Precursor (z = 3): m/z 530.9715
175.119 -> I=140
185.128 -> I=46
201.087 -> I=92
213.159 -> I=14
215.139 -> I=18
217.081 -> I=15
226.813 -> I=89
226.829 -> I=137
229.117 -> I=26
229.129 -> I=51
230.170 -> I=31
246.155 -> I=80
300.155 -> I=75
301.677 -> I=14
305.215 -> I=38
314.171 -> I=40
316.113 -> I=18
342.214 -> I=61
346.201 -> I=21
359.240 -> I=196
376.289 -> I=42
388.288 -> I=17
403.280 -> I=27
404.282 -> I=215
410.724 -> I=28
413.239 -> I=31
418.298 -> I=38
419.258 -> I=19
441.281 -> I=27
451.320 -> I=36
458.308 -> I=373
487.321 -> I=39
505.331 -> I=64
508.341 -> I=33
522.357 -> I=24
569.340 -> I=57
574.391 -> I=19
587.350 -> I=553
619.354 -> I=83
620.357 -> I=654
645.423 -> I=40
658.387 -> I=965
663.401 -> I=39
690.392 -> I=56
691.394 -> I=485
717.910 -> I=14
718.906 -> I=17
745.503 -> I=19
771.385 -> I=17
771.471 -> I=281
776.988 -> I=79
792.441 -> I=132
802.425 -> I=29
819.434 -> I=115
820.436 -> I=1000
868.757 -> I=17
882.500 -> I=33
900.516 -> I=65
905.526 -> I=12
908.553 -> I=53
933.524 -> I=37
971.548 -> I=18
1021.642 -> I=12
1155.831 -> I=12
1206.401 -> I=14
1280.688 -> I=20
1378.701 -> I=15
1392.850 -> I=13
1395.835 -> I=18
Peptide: [TMTpro]-VTDAEIAEVLAR (0.99)
Modified residues: a TMTpro tag on the N-terminus | Chemical formula: C63[13C]7H120N16[15N]2O23 | Monoisotopic mass: 1589.8949 Da | Matched intensity: 84% | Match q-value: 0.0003
Interpreted peaks: 175.119 = y1, 185.128 = internal IA, 201.087 = internal AE, 213.159 = internal VL, 217.081 = internal TD, 229.117 = internal EV, 229.129 = y2-NH3, 246.155 = y2, 300.155 = internal AEV, 305.215 = whole tag, 314.171 = internal AEI, 316.113 = internal DAE, 342.214 = y3-NH3, 359.240 = y3, 376.289 = a1, 404.282 = b1, 413.239 = internal IAEV, 441.281 = y4-NH3, 458.308 = y4, 487.321 = b2-H2O, 505.331 = b2, 569.340 = y5-H2O, 587.350 = y5, 620.357 = b3, 658.387 = y6, 663.401 = a4, 691.394 = b4, 771.471 = y7, 792.441 = a5, 802.425 = b5-H2O, 820.436 = b5, 882.500 = y8-H2O, 900.516 = y8, 905.526 = a6, 933.524 = b6, 971.548 = y9

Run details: Digestion: trypsin. Instrument of acquisition: Orbitrap Fusion Lumos.